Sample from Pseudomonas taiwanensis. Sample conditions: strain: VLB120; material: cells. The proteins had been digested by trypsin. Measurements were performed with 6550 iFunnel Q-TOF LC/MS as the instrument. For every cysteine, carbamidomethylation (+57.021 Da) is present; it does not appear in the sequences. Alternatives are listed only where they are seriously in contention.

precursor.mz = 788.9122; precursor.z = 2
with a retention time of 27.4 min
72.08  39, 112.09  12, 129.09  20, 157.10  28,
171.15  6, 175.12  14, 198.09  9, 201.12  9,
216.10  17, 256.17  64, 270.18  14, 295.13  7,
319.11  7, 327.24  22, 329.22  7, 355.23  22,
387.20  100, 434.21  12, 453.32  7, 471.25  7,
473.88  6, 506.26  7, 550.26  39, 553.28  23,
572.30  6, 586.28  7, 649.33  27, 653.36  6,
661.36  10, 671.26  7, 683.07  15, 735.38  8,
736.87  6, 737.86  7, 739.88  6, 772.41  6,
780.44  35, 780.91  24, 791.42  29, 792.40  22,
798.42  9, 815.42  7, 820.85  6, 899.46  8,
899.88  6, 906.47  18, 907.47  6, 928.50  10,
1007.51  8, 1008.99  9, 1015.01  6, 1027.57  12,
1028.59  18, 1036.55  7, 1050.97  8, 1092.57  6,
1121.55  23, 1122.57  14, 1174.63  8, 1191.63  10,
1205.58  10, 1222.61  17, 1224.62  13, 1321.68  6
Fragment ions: 175.12 is y1 +R, 387.20 is y3 +PD, 550.26 is y4 +Y, 649.33 is y5 +V, 906.47 is y8 +GSI, 1007.51 is y9 +T, 1121.55 is y10 +N, 1222.61 is y11 +T, 1321.68 is y12 +V, 157.10 is b2 +VG, 256.17 is b3 +V, 355.23 is b4 +V, 815.42 is b9, 928.50 is b10 +I, 1027.57 is b11 +V, 1205.58 is y11-NH3, 653.36 is b7-H2O, 327.24 is a4, 201.12 is internal-VT, 216.10 is internal-TN, 72.08 is immonium V, 112.09 is immonium R-NH3
Sequence: VGVVTNTGSIVYPDR
Confidence: 0.99
PTMs: none | Formula: C69H113N19O23 | Mass error: -10.0 ppm | Bonds covered: 11 of 14 | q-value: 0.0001 | Order not shown by the fragments: V1-G2, G8-S9, P13-D14